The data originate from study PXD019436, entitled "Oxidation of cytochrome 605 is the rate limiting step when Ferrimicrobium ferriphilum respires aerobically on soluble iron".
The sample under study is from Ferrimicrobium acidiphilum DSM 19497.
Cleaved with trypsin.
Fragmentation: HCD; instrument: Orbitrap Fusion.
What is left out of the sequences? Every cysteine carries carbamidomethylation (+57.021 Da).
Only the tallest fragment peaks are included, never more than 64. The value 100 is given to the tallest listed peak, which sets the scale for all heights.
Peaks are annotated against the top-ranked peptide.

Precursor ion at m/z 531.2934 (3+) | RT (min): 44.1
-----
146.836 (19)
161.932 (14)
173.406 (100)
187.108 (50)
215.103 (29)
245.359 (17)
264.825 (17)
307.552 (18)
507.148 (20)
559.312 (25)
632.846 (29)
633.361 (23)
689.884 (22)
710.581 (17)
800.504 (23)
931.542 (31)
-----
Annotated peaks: 800.504 y7, 931.542 y8, 559.312 y9++, 632.846 y10++, 215.103 b2, 187.108 a2
Potential peptides:
1. DVIFWMNLLKANK 90%
PTMs: none
Chemical formula: C75H118N18O18S
Error: -0.5 ppm
Neutral mass: 1590.858 Da
Stretches of unproven order: D1-V2, N7-K13